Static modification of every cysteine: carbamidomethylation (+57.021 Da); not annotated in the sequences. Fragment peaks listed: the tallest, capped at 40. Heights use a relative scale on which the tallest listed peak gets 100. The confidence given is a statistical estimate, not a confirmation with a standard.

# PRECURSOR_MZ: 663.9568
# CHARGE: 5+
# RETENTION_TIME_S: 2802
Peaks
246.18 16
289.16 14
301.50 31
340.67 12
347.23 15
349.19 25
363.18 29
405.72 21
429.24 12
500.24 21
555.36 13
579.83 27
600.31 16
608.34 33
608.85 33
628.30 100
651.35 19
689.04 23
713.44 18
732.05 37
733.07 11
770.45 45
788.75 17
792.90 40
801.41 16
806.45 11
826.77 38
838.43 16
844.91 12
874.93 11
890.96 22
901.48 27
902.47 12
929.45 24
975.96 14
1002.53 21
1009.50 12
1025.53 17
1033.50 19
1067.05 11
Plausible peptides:
1. IDRDQPLNGLELGERPAPEARPGWTTVTVK (highly likely, 90%)
Modified residues: none | Chemical formula: C145H235N43O46 | Cleavages seen: 13 of 29 | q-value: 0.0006 | From protein: Zinc-binding dehydrogenase (OGH68_24640, A0ABY6IEG9) | Species: Streptomyces peucetius
Assignments: 628.30 b5; 826.77 y23^3; 732.05 y20^3; 608.85 y11^2 13C; 608.34 y11^2; 363.18 b6^2; 689.04 y19^3; 500.24 b4; 651.35 y18^3; 788.75 y22^3; 838.43 b7; 246.18 y2; 347.23 y3; 1009.50 b9; 902.47 b16^2

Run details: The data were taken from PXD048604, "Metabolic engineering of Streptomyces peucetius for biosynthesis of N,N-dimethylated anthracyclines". Sample origin: Streptomyces peucetius subsp. caesius. The proteins had been digested by trypsin. Instrument used: Q Exactive HF. Fragmentation used: HCD.